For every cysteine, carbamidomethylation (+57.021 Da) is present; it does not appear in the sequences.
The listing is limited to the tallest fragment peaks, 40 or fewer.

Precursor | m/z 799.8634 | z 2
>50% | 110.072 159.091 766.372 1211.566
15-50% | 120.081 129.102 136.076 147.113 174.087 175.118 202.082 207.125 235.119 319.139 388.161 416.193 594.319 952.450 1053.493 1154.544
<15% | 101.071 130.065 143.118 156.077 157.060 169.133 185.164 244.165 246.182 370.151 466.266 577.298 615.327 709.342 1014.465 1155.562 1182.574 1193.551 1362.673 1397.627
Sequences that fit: {"NSWGTTWGDQGYVK": "99%"}
Mods: none
Calculated monoisotopic mass: 1597.7161 Da
Intensity explained: 62%
Observed mass: 1597.712 Da
Explained peaks:
101.071,Imm-Q
129.102,y1-H2O
136.076,Imm-Y
147.113,y1
159.091,Imm-W
174.087,a2
202.082,b2
246.182,y2
370.151,b3-H2O
388.161,b3
466.266,y4
577.298,y5-NH3
594.319,y5
709.342,y6
766.372,y7
952.450,y8
1053.493,y9
1154.544,y10
1193.551,y11-H2O
1211.566,y11

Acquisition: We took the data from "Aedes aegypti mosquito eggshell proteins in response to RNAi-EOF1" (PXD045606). Source species: Aedes aegypti aegypti. Peptides were generated by digestion with trypsin. Spectra from Q Exactive Plus.